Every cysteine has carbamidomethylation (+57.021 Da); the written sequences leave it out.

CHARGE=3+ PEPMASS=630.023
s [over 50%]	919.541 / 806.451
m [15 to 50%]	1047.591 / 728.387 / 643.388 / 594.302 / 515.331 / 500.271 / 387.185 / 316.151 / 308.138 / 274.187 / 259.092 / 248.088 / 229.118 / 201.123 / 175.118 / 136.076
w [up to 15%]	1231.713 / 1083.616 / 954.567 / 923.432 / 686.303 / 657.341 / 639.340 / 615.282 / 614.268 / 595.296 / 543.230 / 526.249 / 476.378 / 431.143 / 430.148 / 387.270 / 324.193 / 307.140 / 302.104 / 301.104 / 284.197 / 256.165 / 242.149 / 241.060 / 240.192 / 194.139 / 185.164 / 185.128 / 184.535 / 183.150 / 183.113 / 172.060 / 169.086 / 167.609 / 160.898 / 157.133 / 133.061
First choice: Q[Deamidated]VLSDLAIQIYQQLVR [secure]
Molecular formula: C85H142N22O26; Theoretical neutral mass: 1887.0466 Da; Explained intensity: 62%; Bonds covered: 11 of 15; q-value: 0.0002; Protein's organism: Mus musculus; Measured neutral mass: 1887.047 Da; Stretches of unproven order: Q1-V2, L3-L6
Marked peaks: imm(Y) 136.076, LA-CO internal 157.133, y1 175.118, LA internal 185.128, y3++ 194.139, a2 201.123, b2 229.118, IQ internal 242.149, y2 274.187, LSD internal 316.151, b3-H2O 324.193, SDLA internal 387.185, y3 387.270, y4 515.331, b5-H2O 526.249, b6-H2O 639.340, y5 643.388, b6 657.341, b7 728.387, y6 806.451, y7 919.541, y8 1047.591, y10 1231.713

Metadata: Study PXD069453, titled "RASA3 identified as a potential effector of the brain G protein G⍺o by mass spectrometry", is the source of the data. Species of origin: Mus musculus. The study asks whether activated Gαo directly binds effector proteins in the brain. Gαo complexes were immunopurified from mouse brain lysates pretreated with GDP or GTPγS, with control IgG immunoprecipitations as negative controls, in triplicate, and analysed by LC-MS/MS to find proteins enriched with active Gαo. The sample: material: whole brain lysate immunoprecipitate; treatment: control IgG IP; extract: gel plug in-gel tryptic digest. The protein sample was treated with trypsin for digestion. Run on Q Exactive Plus, fragmented with HCD.